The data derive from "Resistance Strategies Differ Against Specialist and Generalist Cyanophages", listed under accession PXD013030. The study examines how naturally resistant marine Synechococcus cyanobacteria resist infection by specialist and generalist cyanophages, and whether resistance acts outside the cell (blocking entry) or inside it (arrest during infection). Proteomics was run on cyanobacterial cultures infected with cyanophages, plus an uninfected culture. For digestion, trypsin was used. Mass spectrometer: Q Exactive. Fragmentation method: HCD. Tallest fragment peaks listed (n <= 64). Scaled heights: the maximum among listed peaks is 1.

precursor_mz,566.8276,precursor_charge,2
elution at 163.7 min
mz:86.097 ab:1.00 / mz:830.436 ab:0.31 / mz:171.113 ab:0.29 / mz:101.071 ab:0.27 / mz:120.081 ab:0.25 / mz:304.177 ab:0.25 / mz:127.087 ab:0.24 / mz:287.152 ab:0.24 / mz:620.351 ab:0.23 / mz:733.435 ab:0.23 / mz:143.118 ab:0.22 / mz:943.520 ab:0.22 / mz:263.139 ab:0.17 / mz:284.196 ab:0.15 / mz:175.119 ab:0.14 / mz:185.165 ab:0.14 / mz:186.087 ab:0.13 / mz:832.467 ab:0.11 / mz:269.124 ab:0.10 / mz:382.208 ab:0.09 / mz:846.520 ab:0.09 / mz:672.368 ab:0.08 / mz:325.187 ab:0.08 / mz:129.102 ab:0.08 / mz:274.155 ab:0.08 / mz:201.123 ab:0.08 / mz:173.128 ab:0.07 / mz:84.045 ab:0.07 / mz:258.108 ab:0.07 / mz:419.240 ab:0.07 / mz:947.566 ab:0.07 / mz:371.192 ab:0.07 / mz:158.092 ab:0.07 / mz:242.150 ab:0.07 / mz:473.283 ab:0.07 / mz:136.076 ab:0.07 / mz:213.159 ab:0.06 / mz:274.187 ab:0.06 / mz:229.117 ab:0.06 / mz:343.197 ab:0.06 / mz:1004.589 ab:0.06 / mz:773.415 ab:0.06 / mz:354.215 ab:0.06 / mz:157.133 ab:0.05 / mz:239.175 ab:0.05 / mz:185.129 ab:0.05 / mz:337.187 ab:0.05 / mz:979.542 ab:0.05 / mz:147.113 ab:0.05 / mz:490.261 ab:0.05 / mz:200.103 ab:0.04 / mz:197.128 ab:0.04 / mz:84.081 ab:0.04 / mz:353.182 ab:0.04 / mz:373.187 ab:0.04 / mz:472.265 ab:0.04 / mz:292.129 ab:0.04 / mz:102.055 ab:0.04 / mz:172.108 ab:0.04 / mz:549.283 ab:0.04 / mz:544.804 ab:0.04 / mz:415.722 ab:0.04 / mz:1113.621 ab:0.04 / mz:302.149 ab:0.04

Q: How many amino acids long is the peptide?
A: A total of 10 residues.

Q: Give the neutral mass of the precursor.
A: 1131.641 Da, which is the difference m/z − 1.00728 multiplied by 2.

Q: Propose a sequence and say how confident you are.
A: {"[+57.0215]-AGTLLFNALR": "85%"}

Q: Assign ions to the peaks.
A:
mz,ion
86.097,immonium L/I
101.071,a1
120.081,immonium F
620.351,y5
733.435,y6
175.119,y1
186.087,b2
269.124,b3-H2O
382.208,b4-H2O
846.520,y7
947.566,y8
158.092,a2
473.283,y4
1004.589,y9

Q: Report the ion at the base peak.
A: Peak m/z 86.097 -> immonium L/I: the immonium ion of leucine or isoleucine.

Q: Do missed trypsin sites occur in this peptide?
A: Count: 0.

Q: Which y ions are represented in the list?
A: y1, y4, y5, y6, y7, y8 and y9.

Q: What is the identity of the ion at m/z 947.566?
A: For m/z 947.566, the assignment is y8: the last 8 residues (TLLFNALR), charge 1+.